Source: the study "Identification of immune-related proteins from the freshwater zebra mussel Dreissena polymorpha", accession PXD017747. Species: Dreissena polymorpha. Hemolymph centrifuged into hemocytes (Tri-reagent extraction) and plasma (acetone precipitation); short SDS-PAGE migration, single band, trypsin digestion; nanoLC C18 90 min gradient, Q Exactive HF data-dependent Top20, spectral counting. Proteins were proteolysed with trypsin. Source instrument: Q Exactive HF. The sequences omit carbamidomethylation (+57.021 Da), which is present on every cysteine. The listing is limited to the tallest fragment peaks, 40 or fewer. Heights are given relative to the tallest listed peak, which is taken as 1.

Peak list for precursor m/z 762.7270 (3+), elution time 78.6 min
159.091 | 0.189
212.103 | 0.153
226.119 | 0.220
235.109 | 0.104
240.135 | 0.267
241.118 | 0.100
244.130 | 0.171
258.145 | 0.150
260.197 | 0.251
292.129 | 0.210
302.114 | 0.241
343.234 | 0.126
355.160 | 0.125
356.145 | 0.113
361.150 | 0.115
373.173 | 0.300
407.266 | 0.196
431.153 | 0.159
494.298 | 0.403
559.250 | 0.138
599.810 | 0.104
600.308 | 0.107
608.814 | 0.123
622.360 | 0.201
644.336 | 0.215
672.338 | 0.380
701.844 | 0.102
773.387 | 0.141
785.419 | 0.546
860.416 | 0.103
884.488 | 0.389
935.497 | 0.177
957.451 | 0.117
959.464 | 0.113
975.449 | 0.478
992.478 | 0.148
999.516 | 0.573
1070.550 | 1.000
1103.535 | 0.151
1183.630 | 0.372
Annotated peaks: 260.197 [y2] | 407.266 [y3] | 494.298 [y4] | 622.360 [y5] | 785.419 [y6] | 884.488 [y7] | 999.516 [y8] | 1070.550 [y9] | 1183.630 [y10] | 258.145 [b2] | 373.173 [b3] | 559.250 [b4] | 672.338 [b5] | 773.387 [b6] | 860.416 [b7] | 975.449 [b8] | 1103.535 [b9] | 608.814 [b10²⁺] | 644.336 [b11²⁺] | 701.844 [b12²⁺] | 240.135 [b2-H2O] | 241.118 [b2-NH3] | 355.160 [b3-H2O] | 356.145 [b3-NH3] | 599.810 [b10-H2O²⁺] | 600.308 [b10-NH3²⁺] | 235.109 [internal-SF] | 244.130 [internal-DK] | 292.129 [internal-YQ] | 302.114 [internal-DW] | 431.153 [internal-EDW] | 159.091 [imm. W]
Top candidate: KEDWLTSDKLADVYQSFIK
Reliability: 0.99
Also possible: none in contention
Modified residues: none
Chemical formula: C105H160N24O33
Calculated mass: 2285.1580 Da
Matched intensity: 87%
Backbone bonds with an ion: 16 of 18
Protein match: Enolase (DPMN_159151, A0A9D4IQG2)
Precursor neutral mass: 2285.159 Da
Order not shown by the fragments: K1-E2, I18-K19